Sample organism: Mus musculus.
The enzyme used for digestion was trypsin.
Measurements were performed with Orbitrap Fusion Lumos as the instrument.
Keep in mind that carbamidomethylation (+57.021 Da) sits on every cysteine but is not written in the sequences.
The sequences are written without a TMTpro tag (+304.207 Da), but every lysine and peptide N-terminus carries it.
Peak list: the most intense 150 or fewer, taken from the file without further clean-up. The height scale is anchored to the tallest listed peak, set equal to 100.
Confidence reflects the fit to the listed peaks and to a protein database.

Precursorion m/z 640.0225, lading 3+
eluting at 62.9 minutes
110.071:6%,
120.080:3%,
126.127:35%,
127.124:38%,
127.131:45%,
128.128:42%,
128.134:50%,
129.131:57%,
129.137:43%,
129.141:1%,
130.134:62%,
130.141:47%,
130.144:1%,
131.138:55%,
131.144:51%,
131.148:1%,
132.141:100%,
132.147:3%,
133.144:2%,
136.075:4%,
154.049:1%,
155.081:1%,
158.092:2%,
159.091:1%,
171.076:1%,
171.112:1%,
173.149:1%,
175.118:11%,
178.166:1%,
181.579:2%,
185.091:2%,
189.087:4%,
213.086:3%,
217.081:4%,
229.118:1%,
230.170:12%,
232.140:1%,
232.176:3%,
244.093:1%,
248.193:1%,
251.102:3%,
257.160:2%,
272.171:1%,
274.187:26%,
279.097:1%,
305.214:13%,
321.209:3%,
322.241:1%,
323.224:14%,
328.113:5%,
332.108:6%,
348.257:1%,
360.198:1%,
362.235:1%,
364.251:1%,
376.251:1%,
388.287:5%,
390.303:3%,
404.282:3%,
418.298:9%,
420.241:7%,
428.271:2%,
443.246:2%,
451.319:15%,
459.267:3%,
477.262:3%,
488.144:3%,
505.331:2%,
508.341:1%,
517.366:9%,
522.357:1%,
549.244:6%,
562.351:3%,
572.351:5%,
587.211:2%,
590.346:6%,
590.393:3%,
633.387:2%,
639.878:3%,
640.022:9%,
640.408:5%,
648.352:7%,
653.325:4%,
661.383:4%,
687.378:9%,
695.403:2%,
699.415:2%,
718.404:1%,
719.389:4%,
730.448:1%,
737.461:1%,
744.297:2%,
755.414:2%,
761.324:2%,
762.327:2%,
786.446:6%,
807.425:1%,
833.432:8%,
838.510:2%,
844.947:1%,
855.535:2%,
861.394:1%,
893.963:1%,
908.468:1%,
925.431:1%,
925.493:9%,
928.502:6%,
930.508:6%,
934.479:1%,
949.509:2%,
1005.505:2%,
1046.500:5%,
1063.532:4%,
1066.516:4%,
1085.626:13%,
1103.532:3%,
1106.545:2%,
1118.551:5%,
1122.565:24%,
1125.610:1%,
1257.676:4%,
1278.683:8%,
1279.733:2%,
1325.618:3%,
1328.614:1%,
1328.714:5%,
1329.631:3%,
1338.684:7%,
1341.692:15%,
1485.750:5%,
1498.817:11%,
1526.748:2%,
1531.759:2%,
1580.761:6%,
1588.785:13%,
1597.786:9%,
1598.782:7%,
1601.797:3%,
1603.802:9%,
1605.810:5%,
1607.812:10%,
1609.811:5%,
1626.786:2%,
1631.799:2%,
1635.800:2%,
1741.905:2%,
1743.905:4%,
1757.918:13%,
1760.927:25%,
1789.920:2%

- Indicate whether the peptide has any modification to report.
  Yes, the peptide has deamidation on N1.

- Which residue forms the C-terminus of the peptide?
  K = lysine.

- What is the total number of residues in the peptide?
  12 residues in total.

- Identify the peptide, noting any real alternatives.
  N[+0.9840]GLAGDTETFRK
Estimated confidence: 99%

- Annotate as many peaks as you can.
  451.32 [y1], 855.54 [y4], 428.27 [y4++], 1085.63 [y6], 1257.68 [y8], 1328.71 [y9], 1498.82 [y11], 420.24 [b1], 477.26 [b2], 590.35 [b3], 661.38 [b4], 718.40 [b5], 833.43 [b6], 934.48 [b7], 590.39 [y2-NH3], 737.46 [y3-NH3], 838.51 [y4-NH3], 1046.50 [b8-NH3], 562.35 [a3], 633.39 [a4], 640.02 [parent+++], 120.08 [imm(F)], 305.21 [cleaved tag], 126.13 [tag reporter], 127.12 [tag reporter], 127.13 [tag reporter], 128.13 [tag reporter], 128.13 [tag reporter], 129.13 [tag reporter], 129.14 [tag reporter], 129.14 [tag reporter], 130.13 [tag reporter], 130.14 [tag reporter], 130.14 [tag reporter], 131.14 [tag reporter], 131.14 [tag reporter], 131.15 [tag reporter], 132.14 [tag reporter], 132.15 [tag reporter], 133.14 [tag reporter]